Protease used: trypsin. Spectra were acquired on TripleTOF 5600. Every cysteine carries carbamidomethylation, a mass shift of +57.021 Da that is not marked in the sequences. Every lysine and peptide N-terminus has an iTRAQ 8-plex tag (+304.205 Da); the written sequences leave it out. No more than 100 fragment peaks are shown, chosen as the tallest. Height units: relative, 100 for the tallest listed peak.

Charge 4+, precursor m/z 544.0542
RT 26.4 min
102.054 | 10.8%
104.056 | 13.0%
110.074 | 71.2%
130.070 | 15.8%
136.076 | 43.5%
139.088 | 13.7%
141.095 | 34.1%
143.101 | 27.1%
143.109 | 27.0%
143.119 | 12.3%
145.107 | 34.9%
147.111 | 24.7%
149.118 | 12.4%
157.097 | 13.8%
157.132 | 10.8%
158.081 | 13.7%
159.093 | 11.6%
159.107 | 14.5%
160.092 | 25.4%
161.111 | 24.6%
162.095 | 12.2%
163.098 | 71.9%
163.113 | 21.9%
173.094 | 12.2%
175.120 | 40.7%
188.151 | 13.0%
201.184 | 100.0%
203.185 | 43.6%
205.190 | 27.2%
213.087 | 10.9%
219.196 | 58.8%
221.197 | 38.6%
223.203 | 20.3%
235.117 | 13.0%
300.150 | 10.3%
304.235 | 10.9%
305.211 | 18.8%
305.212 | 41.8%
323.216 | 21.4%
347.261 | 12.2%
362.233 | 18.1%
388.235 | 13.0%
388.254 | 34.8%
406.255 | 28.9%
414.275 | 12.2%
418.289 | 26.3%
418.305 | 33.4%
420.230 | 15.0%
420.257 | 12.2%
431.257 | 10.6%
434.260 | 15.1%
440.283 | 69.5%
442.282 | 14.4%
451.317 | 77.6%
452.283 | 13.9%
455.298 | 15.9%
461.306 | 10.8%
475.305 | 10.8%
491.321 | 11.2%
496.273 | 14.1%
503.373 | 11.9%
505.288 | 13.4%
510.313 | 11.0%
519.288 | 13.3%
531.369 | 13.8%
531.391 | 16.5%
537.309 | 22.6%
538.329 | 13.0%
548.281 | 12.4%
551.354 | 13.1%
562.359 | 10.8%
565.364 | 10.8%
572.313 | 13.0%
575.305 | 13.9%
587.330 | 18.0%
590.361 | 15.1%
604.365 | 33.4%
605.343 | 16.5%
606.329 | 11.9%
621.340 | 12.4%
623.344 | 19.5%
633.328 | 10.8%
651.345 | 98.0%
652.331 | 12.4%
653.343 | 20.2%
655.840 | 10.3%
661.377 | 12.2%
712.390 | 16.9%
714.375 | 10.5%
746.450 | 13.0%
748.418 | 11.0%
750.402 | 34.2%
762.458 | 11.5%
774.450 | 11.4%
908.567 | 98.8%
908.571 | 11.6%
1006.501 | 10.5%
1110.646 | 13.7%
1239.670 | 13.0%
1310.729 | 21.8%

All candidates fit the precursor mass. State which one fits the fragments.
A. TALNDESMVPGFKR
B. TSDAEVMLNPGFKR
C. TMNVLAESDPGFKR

It's C: TMNVLAESDPGFKR.

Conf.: near certain, 99%
Peaks accounted for: 175.120 = y(1)+ | 908.567 = y(5)+ | 1239.670 = y(8)+ | 712.390 = y(10)++ | 406.255 = b(1)+ | 537.309 = b(2)+ | 651.345 = b(3)+ | 750.402 = b(4)+ | 519.288 = b(2)-H2O+ | 633.328 = b(3)-H2O+ | 623.344 = a(3)+ | 102.054 = imm(E) | 305.212 = intact tag